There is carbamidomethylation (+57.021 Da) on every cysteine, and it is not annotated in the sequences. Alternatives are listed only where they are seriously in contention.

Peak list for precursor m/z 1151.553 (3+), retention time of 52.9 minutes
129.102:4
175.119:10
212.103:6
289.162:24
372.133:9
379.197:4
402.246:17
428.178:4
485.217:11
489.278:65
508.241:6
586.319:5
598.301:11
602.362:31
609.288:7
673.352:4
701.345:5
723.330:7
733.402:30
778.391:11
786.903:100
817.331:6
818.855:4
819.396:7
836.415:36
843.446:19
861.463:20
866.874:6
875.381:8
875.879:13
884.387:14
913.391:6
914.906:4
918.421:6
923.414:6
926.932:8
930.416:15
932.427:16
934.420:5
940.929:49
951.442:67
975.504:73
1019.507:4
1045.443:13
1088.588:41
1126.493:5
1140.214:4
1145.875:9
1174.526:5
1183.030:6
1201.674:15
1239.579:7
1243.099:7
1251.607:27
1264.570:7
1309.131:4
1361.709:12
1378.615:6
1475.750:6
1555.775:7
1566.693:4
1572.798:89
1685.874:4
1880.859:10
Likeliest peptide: YSKETNIDPSENSTSNLPNCLINQMLSLNR 99%
Matched intensity: 89% | Order taken from the database: Y1-K3, P9-E11, S13-T14, S15-N16
Annotated peaks:
129.102:4 <?>
175.119:10 <y1>
212.103:6 <internal PN>
289.162:24 <y2>
372.133:9 <internal PNC>
379.197:4 <b3>
402.246:17 <y3>
428.178:4 <internal PSEN>
485.217:11 <internal LPNC>
489.278:65 <y4>
508.241:6 <b4>
586.319:5 <?>
598.301:11 <internal PNCLI>
602.362:31 <y5>
609.288:7 <b5>
673.352:4 <?>
701.345:5 <?>
723.330:7 <b6>
733.402:30 <y6>
778.391:11 <y13-17^2+>
786.903:100 <y13^2+>
817.331:6 <?>
818.855:4 <b15-17^2+>
819.396:7 <b7-17>
836.415:36 <b7>
843.446:19 <y14^2+>
861.463:20 <y7>
866.874:6 <?>
875.381:8 <b16-18^2+>
875.879:13 <b16-17^2+>
884.387:14 <b16^2+>
913.391:6 <?>
914.906:4 <?>
918.421:6 <?>
923.414:6 <?>
926.932:8 <?>
930.416:15 <?>
932.427:16 <?>
934.420:5 <b8-17>
940.929:49 <b17^2+>
951.442:67 <b8>
975.504:73 <y8>
1019.507:4 <?>
1045.443:13 <?>
1088.588:41 <y9>
1126.493:5 <b20^2+>
1140.214:4 <?>
1145.875:9 <p-17^3+>
1174.526:5 <b21-17^2+>
1183.030:6 <b21^2+>
1201.674:15 <y10>
1239.579:7 <b22^2+>
1243.099:7 <y22-17^2+>
1251.607:27 <y22^2+>
1264.570:7 <b11>
1309.131:4 <y23^2+>
1361.709:12 <y11>
1378.615:6 <b12>
1475.750:6 <y12>
1555.775:7 <y13-17>
1566.693:4 <b14>
1572.798:89 <y13>
1685.874:4 <y14>
1880.859:10 <b17>

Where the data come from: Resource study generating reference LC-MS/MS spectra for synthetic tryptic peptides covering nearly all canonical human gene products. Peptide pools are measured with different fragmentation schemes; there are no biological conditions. Experimental condition: run type: standard. Fragmentation method: HCD. No biological sample was used; the peptides were synthesised.